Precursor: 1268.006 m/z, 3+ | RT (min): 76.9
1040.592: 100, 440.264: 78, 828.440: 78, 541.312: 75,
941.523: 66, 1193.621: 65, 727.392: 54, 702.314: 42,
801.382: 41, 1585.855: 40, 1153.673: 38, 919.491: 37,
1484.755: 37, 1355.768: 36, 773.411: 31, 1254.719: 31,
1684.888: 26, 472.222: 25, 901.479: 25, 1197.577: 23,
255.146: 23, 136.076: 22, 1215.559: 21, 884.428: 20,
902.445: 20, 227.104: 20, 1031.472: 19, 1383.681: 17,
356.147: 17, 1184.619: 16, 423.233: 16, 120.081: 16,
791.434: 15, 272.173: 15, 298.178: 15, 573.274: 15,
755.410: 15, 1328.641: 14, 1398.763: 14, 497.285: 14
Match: ATGVFTTLQPLSSIPPYNTEVTETTIVITWTPAPR
ID confidence: high, 90%
PTMs: none | Chemical formula: C174H273N41O54 | Explained intensity: 73% | Backbone bonds with an ion: 14 of 34 | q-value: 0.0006 | Taxon: Zalophus californianus | Observed mass: 3800.996 Da | Order not shown by the fragments: A1-L8, P10-I14, P15-V21, T22-E23, P32-A33, P34-R35
Explained peaks: 120.081 [immonium F], 136.076 [immonium Y], 255.146 [y2-17], 272.173 [y2], 298.178 [int. PLS], 423.233 [y4-17], 440.264 [y4], 472.222 [int. PPYN], 541.312 [y5], 702.314 [int. PPYNTE], 727.392 [y6], 791.434 [b8], 828.440 [y7], 901.479 [b9-18], 919.491 [b9], 941.523 [y8], 1040.592 [y9], 1153.673 [y10], 1184.619 [y21-18^2], 1193.621 [y21^2], 1254.719 [y11], 1355.768 [y12], 1398.763 [b14-18], 1585.855 [y14]

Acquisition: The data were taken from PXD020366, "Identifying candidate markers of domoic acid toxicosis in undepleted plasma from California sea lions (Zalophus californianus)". The analysed material came from Zalophus californianus. Sample conditions: material: plasma, undepleted. Digestion was done with trypsin. Spectrometer: Orbitrap Fusion Lumos.